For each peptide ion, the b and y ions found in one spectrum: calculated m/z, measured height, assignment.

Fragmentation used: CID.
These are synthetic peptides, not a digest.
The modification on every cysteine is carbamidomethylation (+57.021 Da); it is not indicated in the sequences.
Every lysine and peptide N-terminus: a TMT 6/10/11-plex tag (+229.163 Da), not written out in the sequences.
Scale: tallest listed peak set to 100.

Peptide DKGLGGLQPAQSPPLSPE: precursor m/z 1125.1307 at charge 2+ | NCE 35
345.197/2 (b1)
542.282/2 (y5)
639.335/52 (y6)
662.903/2 (b9++)
698.422/3 (b10++)
702.455/2 (b2)
726.367/6 (y7)
759.477/1 (b3)
762.451/16 (b11++)
805.967/33 (b12++)
854.425/9 (y8)
872.561/6 (b4)
903.020/4 (b14++)
929.582/4 (b5)
959.562/54 (b15++)
986.604/4 (b6)
1003.078/100 (b16++)
1022.515/21 (y10)
1051.604/3 (b17++)
1099.688/12 (b7)
1227.746/69 (b8)
1324.799/1 (b9)
1377.701/2 (y14)
1395.836/11 (b10)
1523.895/29 (b11)
1610.927/60 (b12)
1905.064/3 (y17)

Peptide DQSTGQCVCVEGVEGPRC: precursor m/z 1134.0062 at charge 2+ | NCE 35
345.197/22 (b1)
432.202/4 (y3)
473.256/17 (b2)
489.224/77 (y4)
560.288/16 (b3)
618.266/16 (y5)
661.335/16 (b4)
717.335/7 (y6)
718.357/14 (b5)
774.356/100 (y7)
775.331/24 (y13++)
846.415/40 (b6)
897.882/1 (y16++)
903.399/35 (y8)
961.911/1 (y17++)
1002.467/21 (y9)
1006.446/34 (b7)
1044.986/54 (b17++)
1105.515/36 (b8)
1162.498/51 (y10)
1261.566/25 (y11)
1265.545/30 (b9)
1364.614/29 (b10)
1421.597/38 (y12)
1493.656/71 (b11)
1549.656/7 (y13)
1550.678/18 (b12)
1606.677/36 (y14)
1649.746/23 (b13)
1707.725/17 (y15)
1778.789/56 (b14)
1794.757/21 (y16)
1835.810/7 (b15)
1922.815/23 (y17)

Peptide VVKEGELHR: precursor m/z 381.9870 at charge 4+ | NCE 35
156.593/9 (y2++)
175.119/13 (y1)
213.135/26 (y3++)
277.656/2 (y4++)
306.167/15 (y5++)
312.178/37 (y2)
329.239/10 (b1)
366.547/14 (y7+++)
370.688/13 (y6++)
393.286/42 (b3++)
399.570/3 (y8+++)
425.262/28 (y3)
428.307/4 (b2)
450.943/9 (b8+++)
457.807/46 (b4++)
486.318/44 (b5++)
549.317/2 (y7++)
550.839/100 (b6++)
554.305/5 (y4)
598.851/3 (y8++)
607.381/13 (b7++)
611.326/7 (y5)
740.369/1 (y6)

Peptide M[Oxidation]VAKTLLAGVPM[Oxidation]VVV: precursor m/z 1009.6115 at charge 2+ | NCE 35
377.206/3 (b1)
560.311/53 (y5)
616.396/4 (b7++)
651.915/11 (b8++)
680.425/16 (b9++)
716.401/10 (y7)
729.960/75 (b10++)
736.460/1 (y12++)
771.978/2 (y13++)
778.486/4 (b11++)
787.438/5 (y8)
821.512/7 (y14++)
852.004/19 (b12++)
900.522/6 (y9)
901.538/41 (b13++)
904.569/4 (b4)
951.072/64 (b14++)
1118.701/6 (b6)
1231.785/14 (b7)
1302.822/18 (b8)
1359.843/11 (b9)
1458.912/100 (b10)

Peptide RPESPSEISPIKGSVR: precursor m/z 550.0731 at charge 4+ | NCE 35
175.119/10 (y1)
193.639/3 (b1++)
242.166/1 (b2++)
274.187/1 (y2)
296.866/3 (y6+++)
306.687/37 (b3++)
329.217/4 (y7+++)
350.203/25 (b4++)
358.227/1 (y8+++)
361.219/1 (y3)
386.271/7 (b1)
388.253/8 (y5++)
398.729/4 (b5++)
418.241/8 (y4)
442.245/13 (b6++)
444.795/4 (y6++)
493.321/90 (y7++)
500.298/10 (y12+++)
506.767/100 (b7++)
529.309/1 (y13+++)
536.837/72 (y8++)
563.309/23 (b8++)
593.379/54 (y9++)
594.017/75 (b12+++)
606.825/30 (b9++)
613.024/7 (b13+++)
642.035/55 (b14+++)
655.351/6 (b10++)
657.901/17 (y10++)
675.058/39 (b15+++)
699.399/1 (b4)
701.417/21 (y11++)
711.893/1 (b11++)
749.943/46 (y12++)
775.499/3 (y5)
793.459/14 (y13++)
883.484/1 (b6)
906.507/8 (y15++)
962.549/3 (b14++)
985.636/4 (y7)
1012.526/6 (b7)
1072.668/3 (y8)
1125.610/3 (b8)
1212.642/1 (b9)

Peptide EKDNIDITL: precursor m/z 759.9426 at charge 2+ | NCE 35
359.213/2 (b1)
473.274/6 (b4++)
529.816/6 (b5++)
587.329/100 (b6++)
643.871/52 (b7++)
688.388/1 (y6)
694.395/24 (b8++)
831.498/8 (b3)
1058.625/2 (b5)
1160.672/1 (y8)
1173.652/2 (b6)
1286.736/1 (b7)

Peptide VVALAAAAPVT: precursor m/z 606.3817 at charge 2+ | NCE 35
316.187/46 (y3)
387.224/7 (y4)
458.261/2 (y5)
499.344/1 (b3)
529.298/2 (y6)
683.465/3 (b5)
754.502/4 (b6)
825.540/14 (b7)
896.577/100 (b8)

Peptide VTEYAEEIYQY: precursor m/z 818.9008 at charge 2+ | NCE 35
310.140/10 (y2)
329.239/1 (b1)
430.286/2 (b2)
473.203/24 (y3)
559.329/11 (b3)
586.287/5 (y4)
715.330/6 (y5)
722.392/5 (b4)
793.429/10 (b5)
844.372/3 (y6)
915.409/2 (y7)
922.472/13 (b6)
1051.515/42 (b7)
1078.473/6 (y8)
1164.599/100 (b8)
1207.515/1 (y9)
1327.662/39 (b9)

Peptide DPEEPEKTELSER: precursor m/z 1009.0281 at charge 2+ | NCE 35
345.197/5 (b1)
504.278/2 (y4)
546.317/1 (y7++)
571.292/2 (b3)
659.364/6 (y9++)
700.335/5 (b4)
723.885/4 (y10++)
836.933/100 (y12++)
921.972/2 (b12++)
926.430/2 (b6)
1091.626/2 (y7)
1317.721/6 (y9)
1446.764/2 (y10)
1513.779/1 (b9)
1672.859/6 (y12)
1842.937/1 (b12)

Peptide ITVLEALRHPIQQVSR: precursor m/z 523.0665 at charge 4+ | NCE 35
262.151/2 (y2)
309.172/1 (y5++)
343.254/1 (b1)
361.219/3 (y3)
411.911/1 (y10+++)
414.240/20 (y7++)
421.598/2 (b9+++)
435.590/6 (y11+++)
444.302/4 (b2)
453.949/3 (b10+++)
478.604/5 (y12+++)
482.770/100 (y8++)
489.278/10 (y4)
491.643/20 (b11+++)
534.329/6 (b12+++)
543.370/16 (b3)
560.820/6 (y9++)
563.363/11 (b8++)
577.016/6 (b13+++)
610.038/2 (b14+++)
617.337/55 (y5)
631.893/65 (b9++)
639.049/1 (b15+++)
652.881/27 (y11++)
656.454/8 (b4)
680.419/1 (b10++)
717.402/31 (y12++)
730.421/2 (y6)
736.961/15 (b11++)
773.944/6 (y13++)
785.497/5 (b5)
800.990/2 (b12++)
827.473/2 (y7)
856.534/1 (b6)

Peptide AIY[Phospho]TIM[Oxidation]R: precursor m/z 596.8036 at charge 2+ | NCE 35
175.119/16 (y1)
301.207/39 (b1)
322.154/33 (y2)
414.291/21 (b2)
435.238/3 (y3)
446.704/2 (y6++)
536.286/8 (y4)
657.321/7 (b3)
758.369/22 (b4)
779.316/15 (y5)
871.453/100 (b5)
892.400/39 (y6)
1018.488/49 (b6)

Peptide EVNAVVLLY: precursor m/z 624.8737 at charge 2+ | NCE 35
295.165/40 (y2)
408.249/30 (y3)
507.318/20 (y4)
572.324/10 (b3)
606.386/40 (y5)
742.430/20 (b5)
841.498/70 (b6)
954.582/100 (b7)